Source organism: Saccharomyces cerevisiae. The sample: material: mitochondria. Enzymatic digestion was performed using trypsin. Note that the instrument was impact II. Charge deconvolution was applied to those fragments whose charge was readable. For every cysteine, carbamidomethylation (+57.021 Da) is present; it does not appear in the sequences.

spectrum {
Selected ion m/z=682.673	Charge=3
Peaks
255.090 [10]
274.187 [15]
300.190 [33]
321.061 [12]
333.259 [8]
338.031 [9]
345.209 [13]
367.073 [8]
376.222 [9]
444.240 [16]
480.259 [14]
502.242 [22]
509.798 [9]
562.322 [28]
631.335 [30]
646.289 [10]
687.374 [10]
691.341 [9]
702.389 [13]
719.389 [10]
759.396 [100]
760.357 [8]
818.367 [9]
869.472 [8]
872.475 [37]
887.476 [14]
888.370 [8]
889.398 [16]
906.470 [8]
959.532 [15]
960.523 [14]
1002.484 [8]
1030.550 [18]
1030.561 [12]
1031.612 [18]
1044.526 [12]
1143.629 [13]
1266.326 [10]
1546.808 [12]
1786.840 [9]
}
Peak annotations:
- 760.36: y6+
- 889.40: y7+
- 1002.48: y8+
- 818.37: b7+
- 1044.53: b9+
Candidate: IM[Oxidation]EDLAELILETSYDKF
Reliability: probable
Lower-ranked matches: n/a
Molecular formula: C92H144N18O32S
Intensity explained: 8%
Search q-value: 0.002
Source protein: MIOREX complex component 1 (MRX1, P40050)
Position in protein: 672-688
Measured neutral mass: 2044.997 Da
Order taken from the database: I1-E7, T12-F17